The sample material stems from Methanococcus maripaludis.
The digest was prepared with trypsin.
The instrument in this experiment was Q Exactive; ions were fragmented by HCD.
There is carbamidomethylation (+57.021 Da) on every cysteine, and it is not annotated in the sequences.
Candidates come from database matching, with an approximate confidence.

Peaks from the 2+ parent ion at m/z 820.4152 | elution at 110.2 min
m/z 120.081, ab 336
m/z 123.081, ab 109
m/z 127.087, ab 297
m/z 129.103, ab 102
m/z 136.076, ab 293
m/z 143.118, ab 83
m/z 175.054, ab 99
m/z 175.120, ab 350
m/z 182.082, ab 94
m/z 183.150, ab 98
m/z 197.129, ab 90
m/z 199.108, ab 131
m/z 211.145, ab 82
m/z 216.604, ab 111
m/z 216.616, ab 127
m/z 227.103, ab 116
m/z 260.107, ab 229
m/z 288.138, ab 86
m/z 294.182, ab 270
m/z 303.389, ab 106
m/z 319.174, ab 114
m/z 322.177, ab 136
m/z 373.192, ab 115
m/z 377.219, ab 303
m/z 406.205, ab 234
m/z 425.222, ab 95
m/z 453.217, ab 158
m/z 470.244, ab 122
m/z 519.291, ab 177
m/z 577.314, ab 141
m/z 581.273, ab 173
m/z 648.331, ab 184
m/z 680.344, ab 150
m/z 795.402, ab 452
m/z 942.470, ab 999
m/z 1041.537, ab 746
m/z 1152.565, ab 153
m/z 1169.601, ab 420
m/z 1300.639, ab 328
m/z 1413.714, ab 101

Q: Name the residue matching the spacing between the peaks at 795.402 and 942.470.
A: The distance between the peaks is 147.068, which fits the residue mass of phenylalanine (F), 147.068.

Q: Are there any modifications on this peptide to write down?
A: None to report.

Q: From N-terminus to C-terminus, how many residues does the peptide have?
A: It contains 14 residues.

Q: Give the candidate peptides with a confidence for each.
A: EPIMQVFFEISGSR
Probability: 0.99

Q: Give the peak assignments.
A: imm(F) = 120.081, y1 = 175.120, int PI-CO = 183.150, a2 = 199.108, int PI = 211.145, b2 = 227.103, int MQ = 260.107, y3 = 319.174, b3-H2O = 322.177, int IMQ = 373.192, y4 = 406.205, b4-H2O = 453.217, int PIMQ = 470.244, y5 = 519.291, b5-H2O = 581.273, y6 = 648.331, b6-H2O = 680.344, y7 = 795.402, y8 = 942.470, y9 = 1041.537, y10-NH3 = 1152.565, y10 = 1169.601, y11 = 1300.639, y12 = 1413.714

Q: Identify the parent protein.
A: Energy-converting hydrogenase B subunit N (HNP85_000861, A0A7J9NXG3), residues 132 to 145; the same sequence is also encoded elsewhere (other genes: 4).

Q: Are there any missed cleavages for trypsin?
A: No site was missed.

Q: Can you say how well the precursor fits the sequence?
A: The deviation from the calculated m/z of 820.4111 is +5.0 ppm.